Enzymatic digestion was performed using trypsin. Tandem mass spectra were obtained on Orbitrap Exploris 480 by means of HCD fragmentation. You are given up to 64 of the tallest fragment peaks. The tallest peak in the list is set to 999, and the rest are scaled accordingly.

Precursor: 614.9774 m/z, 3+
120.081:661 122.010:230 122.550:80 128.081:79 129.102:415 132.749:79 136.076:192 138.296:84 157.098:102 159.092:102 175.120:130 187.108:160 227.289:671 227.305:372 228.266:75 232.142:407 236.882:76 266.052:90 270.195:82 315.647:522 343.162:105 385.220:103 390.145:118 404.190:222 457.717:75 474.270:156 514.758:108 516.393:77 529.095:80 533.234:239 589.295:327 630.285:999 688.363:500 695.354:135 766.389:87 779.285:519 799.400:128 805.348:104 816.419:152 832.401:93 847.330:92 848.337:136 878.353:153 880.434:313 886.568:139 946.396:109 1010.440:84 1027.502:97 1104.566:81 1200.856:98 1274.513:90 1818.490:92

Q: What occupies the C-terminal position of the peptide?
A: Arginine, R.

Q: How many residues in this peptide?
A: The peptide has 15 residues.

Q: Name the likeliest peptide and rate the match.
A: IRN[Deamidated]FYANFQVDEIGR
Reliability: 98%

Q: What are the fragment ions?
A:
120.081 → imm. F
136.076 → imm. Y
175.120 → y1
232.142 → y2
270.195 → b2
343.162 → internal-QVD
385.220 → b3
474.270 → y4
589.295 → y5
688.363 → y6
695.354 → b5
766.389 → b6
799.400 → y7-NH3
816.419 → y7
880.434 → b7
1027.502 → b8

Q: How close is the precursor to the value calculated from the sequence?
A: Against the calculated m/z of 614.9760, the error is +2.3 ppm.